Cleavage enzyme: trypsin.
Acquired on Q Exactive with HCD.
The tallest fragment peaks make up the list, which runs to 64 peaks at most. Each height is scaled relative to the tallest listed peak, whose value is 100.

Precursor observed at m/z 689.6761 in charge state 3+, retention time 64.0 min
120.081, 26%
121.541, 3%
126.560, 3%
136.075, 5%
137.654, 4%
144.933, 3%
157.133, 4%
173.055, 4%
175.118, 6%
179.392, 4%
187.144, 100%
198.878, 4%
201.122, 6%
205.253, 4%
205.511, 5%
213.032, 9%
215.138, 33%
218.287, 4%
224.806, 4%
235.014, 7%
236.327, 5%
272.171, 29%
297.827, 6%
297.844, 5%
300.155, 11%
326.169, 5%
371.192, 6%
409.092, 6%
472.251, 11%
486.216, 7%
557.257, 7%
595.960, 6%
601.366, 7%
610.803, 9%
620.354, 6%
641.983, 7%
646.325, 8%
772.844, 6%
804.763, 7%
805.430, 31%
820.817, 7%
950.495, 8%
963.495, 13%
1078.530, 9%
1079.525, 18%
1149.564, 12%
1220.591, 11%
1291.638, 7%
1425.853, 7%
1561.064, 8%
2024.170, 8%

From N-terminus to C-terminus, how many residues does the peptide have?
Residues: 20.

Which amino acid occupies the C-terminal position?
Arginine (R).

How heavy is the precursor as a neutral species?
First m/z − 1.00728, then × 3: 2066.006 Da.

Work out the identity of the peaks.
175.118 y1 +R, 272.171 y2 +P, 472.251 y4 +AE, 805.430 y7 +PVH, 963.495 y9 +GT, 1078.530 y10 +D, 1149.564 y11 +A, 1220.591 y12 +A, 610.803 y12²⁺, 1291.638 y13 +A, 646.325 y13²⁺, 215.138 b2 +TL, 187.144 a2, 173.055 internal-DG, 300.155 internal-ADL, 371.192 internal-ADLA, 120.081 immonium F

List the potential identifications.
TLFDADLAAADGTPVHAEPR
Certainty: firm
Alternatives: none found

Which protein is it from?
Helicase (THSYN_24540, A0A2K8UE00), residues 935 to 954.

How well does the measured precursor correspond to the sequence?
The calculated m/z comes out at 689.6762, for an error of -0.2 ppm.

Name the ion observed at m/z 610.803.
Assignment for m/z 610.803: y12²⁺, i.e. the last 12 residues (AADGTPVHAEPR), charge 2+.